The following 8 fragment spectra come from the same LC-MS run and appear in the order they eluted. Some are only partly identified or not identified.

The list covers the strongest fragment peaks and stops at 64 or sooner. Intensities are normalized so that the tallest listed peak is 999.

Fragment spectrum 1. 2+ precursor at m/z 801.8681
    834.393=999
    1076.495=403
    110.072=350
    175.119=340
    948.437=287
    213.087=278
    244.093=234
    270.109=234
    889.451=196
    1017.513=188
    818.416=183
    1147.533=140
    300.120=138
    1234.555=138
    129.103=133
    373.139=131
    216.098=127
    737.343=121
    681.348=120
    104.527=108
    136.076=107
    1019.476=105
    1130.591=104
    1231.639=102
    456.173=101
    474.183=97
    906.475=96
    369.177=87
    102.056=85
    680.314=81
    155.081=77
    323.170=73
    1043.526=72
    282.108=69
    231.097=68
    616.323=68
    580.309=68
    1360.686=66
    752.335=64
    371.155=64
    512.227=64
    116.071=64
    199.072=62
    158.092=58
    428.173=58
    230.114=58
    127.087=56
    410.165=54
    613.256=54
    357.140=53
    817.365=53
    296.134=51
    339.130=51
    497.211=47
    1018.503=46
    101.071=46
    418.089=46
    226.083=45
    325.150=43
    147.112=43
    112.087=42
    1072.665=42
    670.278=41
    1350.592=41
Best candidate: VGPDSAGANPGPAC(pam)YR (0.70); other (0.30)
Observed mass: 1601.722 Da
Matched peaks: 175.119 = y1 | 512.227 = y3 | 680.314 = y5 | 737.343 = y6 | 834.393 = y7 | 948.437 = y8 | 1019.476 = y9 | 1076.495 = y10 | 1147.533 = y11 | 1234.555 = y12 | 752.335 = y15^2 | 369.177 = b4 | 158.092 = y1-17 | 817.365 = y7-17 | 129.103 = a2 | 127.087 = int(GP-28) | 155.081 = int(GP) | 213.087 = int(PD) | 216.098 = int(SAG) | 270.109 = int(GPD) | 282.108 = int(PDS-18) | 300.120 = int(PDS) | 323.170 = int(PGPA) | 357.140 = int(GPDS) | 371.155 = int(PDSA) | 112.087 = immonium R-17 | 136.076 = immonium Y

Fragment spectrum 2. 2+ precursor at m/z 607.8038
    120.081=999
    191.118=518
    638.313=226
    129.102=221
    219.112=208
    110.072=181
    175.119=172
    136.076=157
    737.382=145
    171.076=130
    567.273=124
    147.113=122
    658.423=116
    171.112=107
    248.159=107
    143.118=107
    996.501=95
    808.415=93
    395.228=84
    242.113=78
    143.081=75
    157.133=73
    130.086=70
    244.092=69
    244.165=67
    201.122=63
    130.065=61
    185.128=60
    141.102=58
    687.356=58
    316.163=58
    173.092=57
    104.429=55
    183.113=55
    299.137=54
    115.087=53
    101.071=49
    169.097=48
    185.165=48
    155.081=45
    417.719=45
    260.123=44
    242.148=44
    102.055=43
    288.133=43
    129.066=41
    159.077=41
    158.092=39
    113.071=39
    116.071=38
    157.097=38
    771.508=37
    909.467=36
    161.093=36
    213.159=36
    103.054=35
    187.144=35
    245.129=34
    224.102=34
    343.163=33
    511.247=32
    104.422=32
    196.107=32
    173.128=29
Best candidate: AFSTAVAGDFTK (0.99)
Modifications: none
Molecular formula: C55H83N13O18
Observed mass: 1213.593 Da
Order not fixed by the main ion series: A1-F2, G8-D9
Matched peaks: 147.113 = y1 | 248.159 = y2 | 395.228 = y3 | 567.273 = y5 | 638.313 = y6 | 737.382 = y7 | 808.415 = y8 | 909.467 = y9 | 996.501 = y10 | 219.112 = b2 | 129.102 = y1-18 | 130.086 = y1-17 | 288.133 = b3-18 | 191.118 = a2 | 101.071 = int(AG-28) | 129.066 = int(AG) | 143.118 = int(AV-28) | 155.081 = int(TA-18) | 171.112 = int(AV) | 173.092 = int(TA) | 242.113 = int(STA-18) | 242.148 = int(AVA) | 244.092 = int(AGD) | 260.123 = int(STA) | 343.163 = int(VAGD) | 120.081 = immonium F

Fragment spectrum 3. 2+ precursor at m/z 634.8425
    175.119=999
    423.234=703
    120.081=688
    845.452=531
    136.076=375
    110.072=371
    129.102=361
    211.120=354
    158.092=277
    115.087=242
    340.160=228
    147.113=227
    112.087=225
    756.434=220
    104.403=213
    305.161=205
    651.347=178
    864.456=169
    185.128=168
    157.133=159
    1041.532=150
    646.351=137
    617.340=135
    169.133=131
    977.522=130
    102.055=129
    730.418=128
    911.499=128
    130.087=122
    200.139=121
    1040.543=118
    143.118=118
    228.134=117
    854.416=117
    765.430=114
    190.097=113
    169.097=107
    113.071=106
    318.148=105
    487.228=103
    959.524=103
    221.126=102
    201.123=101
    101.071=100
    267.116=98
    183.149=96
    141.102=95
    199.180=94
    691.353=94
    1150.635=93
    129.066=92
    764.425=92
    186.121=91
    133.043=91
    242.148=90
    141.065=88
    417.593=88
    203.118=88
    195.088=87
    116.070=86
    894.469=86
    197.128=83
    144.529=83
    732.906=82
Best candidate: AREFILDTFR as its M+1 isotope (0.99)
Modifications: none
Molecular formula: C58H90N16O16
Observed mass: 1267.670 Da (M+1 peak)
Order not fixed by the main ion series: A1-R2, T8-F9
Matched peaks: 175.119 = y1 | 423.234 = y3 | 651.347 = y5 | 764.425 = y6 | 911.499 = y7 | 1040.543 = y8 | 617.340 = b5 | 730.418 = b6 | 845.452 = b7 | 158.092 = y1-17 | 305.161 = y2-17 | 894.469 = y7-17 | 211.120 = b2-17 | 340.160 = b3-17 | 487.228 = b4-17 | 102.055 = immonium E | 112.087 = immonium R-17 | 120.081 = immonium F | 765.430 = y6 iso1

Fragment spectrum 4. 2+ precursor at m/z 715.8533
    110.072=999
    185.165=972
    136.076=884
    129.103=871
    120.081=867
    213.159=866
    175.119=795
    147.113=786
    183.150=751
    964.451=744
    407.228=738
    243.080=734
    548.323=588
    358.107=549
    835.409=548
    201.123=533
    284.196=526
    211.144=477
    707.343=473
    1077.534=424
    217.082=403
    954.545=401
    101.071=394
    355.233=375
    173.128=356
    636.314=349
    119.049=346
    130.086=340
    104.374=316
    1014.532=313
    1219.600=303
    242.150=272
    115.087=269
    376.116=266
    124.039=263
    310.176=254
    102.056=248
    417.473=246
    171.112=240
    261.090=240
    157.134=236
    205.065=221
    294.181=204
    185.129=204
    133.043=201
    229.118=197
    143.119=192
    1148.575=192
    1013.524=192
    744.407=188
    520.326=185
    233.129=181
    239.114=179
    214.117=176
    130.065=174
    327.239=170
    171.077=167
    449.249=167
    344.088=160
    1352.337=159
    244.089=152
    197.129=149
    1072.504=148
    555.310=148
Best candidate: (fo)-MTDTPITHVPYK (0.90)
Modifications: formylation on the N-terminus
Molecular formula: C64H99N15O20S
Observed mass: 1429.692 Da
Order not fixed by the main ion series: M1-T2, P5-I6, T7-V9
Matched peaks: 147.113 = y1 | 310.176 = y2 | 407.228 = y3 | 744.407 = y6 | 954.545 = y8 | 261.090 = b2 | 376.116 = b3 | 129.103 = y1-18 | 130.086 = y1-17 | 243.080 = b2-18 | 358.107 = b3-18 | 707.343 = parent-17^2 | 449.249 = int(PITH) | 110.072 = immonium H | 136.076 = immonium Y

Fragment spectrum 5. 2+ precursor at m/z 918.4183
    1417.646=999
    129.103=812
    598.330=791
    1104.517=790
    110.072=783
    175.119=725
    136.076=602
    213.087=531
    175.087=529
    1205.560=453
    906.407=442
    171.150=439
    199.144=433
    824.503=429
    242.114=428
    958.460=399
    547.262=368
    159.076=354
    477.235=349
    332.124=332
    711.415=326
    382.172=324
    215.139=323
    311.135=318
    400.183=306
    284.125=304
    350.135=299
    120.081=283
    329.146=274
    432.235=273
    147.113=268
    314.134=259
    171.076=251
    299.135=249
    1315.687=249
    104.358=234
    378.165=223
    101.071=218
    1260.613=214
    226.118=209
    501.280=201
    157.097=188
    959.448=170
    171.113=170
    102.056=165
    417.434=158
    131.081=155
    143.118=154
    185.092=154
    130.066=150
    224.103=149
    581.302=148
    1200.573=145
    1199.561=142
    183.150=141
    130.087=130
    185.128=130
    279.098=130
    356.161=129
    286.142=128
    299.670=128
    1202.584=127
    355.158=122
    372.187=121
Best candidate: SATSAPDTPTPFDDAWR as its M+1 isotope (0.99)
Modifications: none
Molecular formula: C80H115N21O29
Observed mass: 1834.822 Da (M+1 peak)
Order not fixed by the main ion series: S1-A2, T3-A5, P6-D7, P9-T10, P11-D13, A15-W16
Matched peaks: 175.119 = y1 | 432.235 = y3 | 547.262 = y4 | 906.407 = y7 | 1104.517 = y9 | 1205.560 = y10 | 1417.646 = y12 | 159.076 = b2 | 242.114 = b3-18 | 329.146 = b4-18 | 400.183 = b5-18 | 131.081 = a2 | 284.125 = int(APD) | 314.134 = int(PDT) | 120.081 = immonium F

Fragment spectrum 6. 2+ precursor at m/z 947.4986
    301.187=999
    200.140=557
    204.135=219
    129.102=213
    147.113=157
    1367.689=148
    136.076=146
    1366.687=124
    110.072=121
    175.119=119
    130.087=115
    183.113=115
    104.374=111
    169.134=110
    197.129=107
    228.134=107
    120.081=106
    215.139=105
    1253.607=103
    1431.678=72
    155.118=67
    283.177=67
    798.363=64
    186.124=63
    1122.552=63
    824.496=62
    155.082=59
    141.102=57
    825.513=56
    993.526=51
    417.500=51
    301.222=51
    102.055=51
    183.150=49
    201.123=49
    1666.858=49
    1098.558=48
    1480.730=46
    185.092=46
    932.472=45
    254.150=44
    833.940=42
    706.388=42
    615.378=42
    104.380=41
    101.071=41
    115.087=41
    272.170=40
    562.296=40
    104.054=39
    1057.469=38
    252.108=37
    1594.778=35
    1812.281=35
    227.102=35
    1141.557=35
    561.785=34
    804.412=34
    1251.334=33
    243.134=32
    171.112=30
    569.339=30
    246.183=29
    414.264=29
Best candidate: NIPVGTTIHC(cam)IE(me)MIPGK (0.35); other (0.65)
Observed mass: 1892.983 Da
Matched peaks: 147.113 = y1 | 204.135 = y2 | 301.187 = y3 | 1666.858 = y15 | 833.940 = y15^2 | 228.134 = b2 | 1480.730 = b13 | 129.102 = y1-18 | 130.087 = y1-17 | 186.124 = y2-18 | 283.177 = y3-18 | 200.140 = a2 | 155.082 = int(PG) | 169.134 = int(PV-28) | 197.129 = int(PV) | 215.139 = int(TI) | 254.150 = int(PVG) | 104.054 = immonium M | 110.072 = immonium H

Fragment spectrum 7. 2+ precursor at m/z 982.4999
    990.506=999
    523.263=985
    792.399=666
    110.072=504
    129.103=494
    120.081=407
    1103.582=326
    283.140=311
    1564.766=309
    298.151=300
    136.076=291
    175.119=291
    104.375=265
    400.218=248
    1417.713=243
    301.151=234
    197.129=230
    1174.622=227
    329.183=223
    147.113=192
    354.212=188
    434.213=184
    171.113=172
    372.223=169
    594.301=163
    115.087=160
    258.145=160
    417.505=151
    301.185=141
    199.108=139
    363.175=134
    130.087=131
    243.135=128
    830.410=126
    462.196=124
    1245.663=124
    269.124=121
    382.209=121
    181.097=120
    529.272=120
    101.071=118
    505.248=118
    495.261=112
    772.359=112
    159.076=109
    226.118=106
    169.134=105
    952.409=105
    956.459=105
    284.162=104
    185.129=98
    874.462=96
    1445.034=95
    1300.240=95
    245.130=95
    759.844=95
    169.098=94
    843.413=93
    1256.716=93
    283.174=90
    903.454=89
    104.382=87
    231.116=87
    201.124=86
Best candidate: AATGVFGDAALPTPTAPQHAA (0.99)
Modifications: none
Molecular formula: C87H134N24O28
Observed mass: 1962.985 Da
Order not fixed by the main ion series: A1-G4, G7-D8, P12-T13, P14-T15, P17-Q18, H19-A21
Matched peaks: 298.151 = y3 | 523.263 = y5 | 594.301 = y6 | 792.399 = y8 | 990.506 = y10 | 1103.582 = y11 | 1174.622 = y12 | 1245.663 = y13 | 1417.713 = y15 | 1564.766 = y16 | 301.151 = b4 | 400.218 = b5 | 226.118 = b3-18 | 283.140 = b4-18 | 382.209 = b5-18 | 529.272 = b6-18 | 772.359 = b9-18 | 843.413 = b10-18 | 115.087 = a2 | 372.223 = a5 | 159.076 = int(TG) | 169.098 = int(AP) | 171.113 = int(PT-28) | 181.097 = int(PT-18) | 185.129 = int(AL) | 199.108 = int(PT) | 258.145 = int(TGV) | 329.183 = int(ATGV) | 434.213 = int(APQH) | 495.261 = int(PTAPQ) | 101.071 = immonium Q | 110.072 = immonium H | 120.081 = immonium F

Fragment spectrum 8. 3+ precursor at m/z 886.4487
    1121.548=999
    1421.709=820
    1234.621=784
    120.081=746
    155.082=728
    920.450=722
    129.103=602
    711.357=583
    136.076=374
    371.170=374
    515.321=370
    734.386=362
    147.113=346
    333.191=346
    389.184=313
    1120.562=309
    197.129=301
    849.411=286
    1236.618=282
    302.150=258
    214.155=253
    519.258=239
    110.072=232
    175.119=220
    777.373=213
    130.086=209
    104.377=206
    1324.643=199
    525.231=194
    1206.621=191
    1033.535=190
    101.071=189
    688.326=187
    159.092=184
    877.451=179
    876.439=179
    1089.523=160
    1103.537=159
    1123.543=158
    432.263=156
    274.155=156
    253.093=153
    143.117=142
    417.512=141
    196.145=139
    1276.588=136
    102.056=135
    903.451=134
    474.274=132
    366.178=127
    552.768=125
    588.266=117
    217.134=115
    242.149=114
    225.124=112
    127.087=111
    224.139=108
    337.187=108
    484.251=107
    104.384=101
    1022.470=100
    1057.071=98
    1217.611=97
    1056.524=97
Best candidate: KGFVQC(cam)GVSTGIPGFSIADSKGEWK as its M+2 isotope (0.99)
Modifications: carbamidomethylation on C6
Molecular formula: C119H183N31O36S
Observed mass: 2656.324 Da (M+2 peak)
Order not fixed by the main ion series: K1-F3, Q5-G7, S9-G11, G14-F15, S20-K21, G22-W24
Matched peaks: 147.113 = y1 | 519.258 = y4 | 734.386 = y6 | 849.411 = y7 | 920.450 = y8 | 1033.535 = y9 | 1120.562 = y10 | 1324.643 = y12 | 1421.709 = y13 | 711.357 = y13^2 | 333.191 = b3 | 432.263 = b4 | 777.373 = b7 | 389.184 = b7^2 | 876.439 = b8 | 1121.548 = b11 | 1234.621 = b12 | 129.103 = y1-18 | 130.086 = y1-17 | 1103.537 = b11-18 | 552.768 = b11-17^2 | 1217.611 = b12-17 | 127.087 = int(PG-28) | 155.082 = int(PG) | 302.150 = int(PGF) | 101.071 = immonium Q | 102.056 = immonium E | 120.081 = immonium F | 159.092 = immonium W

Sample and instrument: Organism of origin: Bordetella bronchiseptica. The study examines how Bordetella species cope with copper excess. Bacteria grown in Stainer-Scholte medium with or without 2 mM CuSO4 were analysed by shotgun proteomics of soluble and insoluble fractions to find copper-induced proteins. Sample details: material: cells; medium: Stainer-Scholte medium. The enzyme used for digestion was trypsin. Acquisition was done on Q Exactive.